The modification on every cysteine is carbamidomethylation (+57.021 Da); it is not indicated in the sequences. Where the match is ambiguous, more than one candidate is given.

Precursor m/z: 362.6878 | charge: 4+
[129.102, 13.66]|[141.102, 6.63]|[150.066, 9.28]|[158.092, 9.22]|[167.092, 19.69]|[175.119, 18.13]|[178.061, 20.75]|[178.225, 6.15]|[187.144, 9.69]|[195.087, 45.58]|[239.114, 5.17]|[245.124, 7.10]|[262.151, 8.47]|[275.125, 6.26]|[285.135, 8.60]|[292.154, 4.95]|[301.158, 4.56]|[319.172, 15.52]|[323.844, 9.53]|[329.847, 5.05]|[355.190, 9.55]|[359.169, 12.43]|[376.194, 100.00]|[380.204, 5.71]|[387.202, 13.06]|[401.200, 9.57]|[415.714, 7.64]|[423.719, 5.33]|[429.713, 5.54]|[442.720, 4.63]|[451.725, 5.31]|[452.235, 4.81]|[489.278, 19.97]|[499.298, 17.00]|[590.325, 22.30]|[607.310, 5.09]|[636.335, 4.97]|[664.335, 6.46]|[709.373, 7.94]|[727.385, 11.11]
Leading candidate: GHK[GG]FHHTIGGSR
P(correct): 0.99
Calculated monoisotopic mass: 1446.7229 Da; Bonds covered: 8 of 11; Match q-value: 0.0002; Source protein: Large ribosomal subunit protein eL15 (RPL15, P61313); Neutral mass: 1446.722 Da; Order taken from the database: G1-H2, K3-H5
Matched peaks:
158.092: y1-NH3
167.092: a2
175.119: y1
195.087: b2
239.114: internal HT
245.124: y2-NH3
262.151: y2
275.125: internal HH
285.135: internal FH
319.172: y3
355.190: y7-H2O²⁺
359.169: y4-NH3
376.194: y4
380.204: internal HK[GG]
423.719: y8-H2O²⁺
429.713: b6²⁺
489.278: y5
590.325: y6
664.335: internal HK[GG]FH
709.373: y7-H2O
727.385: y7

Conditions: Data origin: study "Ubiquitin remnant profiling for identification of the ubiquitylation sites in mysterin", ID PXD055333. Sampled organism(s): Homo sapiens. The sample: strain: HEK293T; material: cells; genotype: mysterin ATPase mutant (K2426A/K2775A) overexpression; extract: K-ε-GG ubiquitin remnant peptide enrichment. Protease for the digest: trypsin. Mass spectrometer: Orbitrap Fusion Lumos. Fragmentation method: HCD.